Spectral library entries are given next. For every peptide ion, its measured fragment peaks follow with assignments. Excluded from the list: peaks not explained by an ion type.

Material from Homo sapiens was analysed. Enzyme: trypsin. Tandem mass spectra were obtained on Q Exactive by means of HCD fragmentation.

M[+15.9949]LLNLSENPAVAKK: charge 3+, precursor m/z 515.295
129.103 100 y1-18
130.088 25 y1-17
147.114 43 y1
197.130 14 b2-64
233.134 26 a2
261.129 14 b2
275.211 6 y2
307.209 13 y6^2+
346.248 11 y3
374.213 13 b3
445.318 7 y4
488.257 13 b4
601.343 17 b5
613.408 36 y6
671.353 5 b6-17
727.452 13 y7
943.522 7 y9
Chance of being right: 0.99

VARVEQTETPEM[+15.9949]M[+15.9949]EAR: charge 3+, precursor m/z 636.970
171.114 7 b2
175.121 22 y1
199.110 17 int(TP)
203.104 10 int(TE-28)
213.088 22 int(TE-18)
227.104 12 int(PE)
229.119 5 int(VE)
231.100 14 int(TE)
246.157 32 y2
327.215 12 b3
332.147 5 int(TET)
342.196 4 b6^2+
374.143 4 int(PEM[+15.9949])
375.201 13 y3
383.716 10 b7-18^2+
392.723 5 b7^2+
416.190 47 y7-64^2+
448.189 85 y7^2+
448.243 7 b8-18^2+
458.238 4 y4-64
466.717 5 y8-64^2+
498.714 15 y8^2+
507.766 6 b9^2+
522.237 13 y4
527.333 5 a5
555.329 47 b5
605.275 29 y5-64
655.393 5 a6
669.275 20 y5
683.387 50 b6
734.317 33 y6-64
756.439 14 a7
766.423 23 b7-18
784.436 34 b7
798.314 22 y6
831.373 100 y7-64
885.483 24 a8
895.366 71 y7
913.480 81 b8
932.415 21 y8-64
986.531 27 a9
996.517 16 b9-18
1014.529 34 b9
Chance of being right: 0.99

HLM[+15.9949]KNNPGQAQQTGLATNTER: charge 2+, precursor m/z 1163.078
175.120 18 y1
223.157 23 a2
251.152 30 b2
276.139 7 int(M[+15.9949]K)
283.142 3 int(PGQ)
334.188 3 b3-64
380.175 3 b3-18
398.188 3 b3
405.212 3 y3
462.284 3 b4-64
504.227 3 int(M[+15.9949]KNN)
519.255 10 y4
526.287 9 b4
576.329 3 b5-64
620.307 15 y5
622.316 9 b5-18
640.327 3 b5
690.373 29 b6-64
691.352 22 y6
737.336 2 b6-17
754.373 26 b6
861.450 21 y8
955.486 3 y18-18^2+
962.502 16 y9
964.490 9 y18^2+
972.504 6 b9-64
1006.015 17 y19-64^2+
1038.011 7 y19^2+
1038.505 11 y19^2+ iso1
1073.530 3 y10-17
1090.556 14 y10
1131.083 100 parent-64^2+
1154.067 7 parent-18^2+
1154.566 21 parent-17^2+
1218.617 14 y11
1289.654 22 y12
1400.722 2 b13-64
1417.711 6 y13
1474.742 9 y14
1570.814 3 b15-64
1571.793 67 y15
1668.820 3 y16-17
1685.829 21 y16
1799.888 17 y17
1927.962 10 y18
Chance of being right: 0.99

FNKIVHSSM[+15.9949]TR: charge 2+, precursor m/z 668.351
120.082 33 imm(F)
157.110 5 y1-18
158.094 5 y1-17
175.121 59 y1
245.093 7 b2-17
262.120 22 b2
276.172 5 y2
372.205 8 b3-18
373.190 26 b3-17
390.217 19 b3
485.291 23 b4-18
486.280 7 b4-17
503.301 44 b4
510.238 7 y4
533.272 21 y5-64
537.799 8 y9^2+
597.269 26 y5
602.369 10 b5
636.352 26 parent-64^2+
670.331 72 y6-64
734.332 58 y6
739.433 8 b6
769.403 100 y7-64
833.398 54 y7
882.486 47 y8-64
946.485 19 y8
Chance of being right: 0.99

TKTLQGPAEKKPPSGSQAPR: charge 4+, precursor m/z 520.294
175.120 41 y1
212.141 8 b2-18
230.151 32 b2
255.148 8 y2-17
272.178 38 y2
331.202 6 b3
343.210 20 y3
400.213 7 y8^2+
448.738 65 y9^2+
471.270 15 y4
483.937 7 y14^3+
502.945 24 y15^3+
516.042 7 parent-17^4+
558.301 6 y5
576.834 6 y11^2+
611.347 17 b6-18
615.324 25 y6
617.003 26 y18^3+
702.357 22 y7
725.403 15 y14^2+
753.914 31 y15^2+
799.413 29 y8
809.433 29 y16-17^2+
817.956 12 y16^2+
878.458 7 y9-18
896.467 100 y9
Chance of being right: 0.99